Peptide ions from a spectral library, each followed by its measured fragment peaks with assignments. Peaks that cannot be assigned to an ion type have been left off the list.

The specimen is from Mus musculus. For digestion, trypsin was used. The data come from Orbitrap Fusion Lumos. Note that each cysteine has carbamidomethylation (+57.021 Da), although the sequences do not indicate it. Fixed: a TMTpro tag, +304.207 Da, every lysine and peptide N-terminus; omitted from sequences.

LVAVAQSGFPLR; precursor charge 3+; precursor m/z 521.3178
120.081	9 F immonium
143.118	2 internal-VA-CO
171.113	2 internal-VA
175.119	10 y1
183.149	5 internal-PL-CO
200.103	4 internal-AQ
211.144	4 internal-PL
271.176	2 y2-NH3
305.214	8 cleaved tag
368.229	18 y3-NH3
385.256	18 y3
390.304	7 a1
418.298	27 b1
489.372	3 a2
517.367	43 b2
532.324	6 y4
560.409	4 a3
588.404	100 b3
589.346	24 y5
658.367	2 y6-H2O
659.478	4 a4
676.377	44 y6
687.472	33 b4
758.509	10 b5
786.425	7 y7-H2O
787.410	11 y7-NH3
804.436	21 y7
857.461	1 y8-H2O
858.449	4 y8-NH3
875.472	17 y8
974.539	4 y9
Assignment confidence: confident, 99%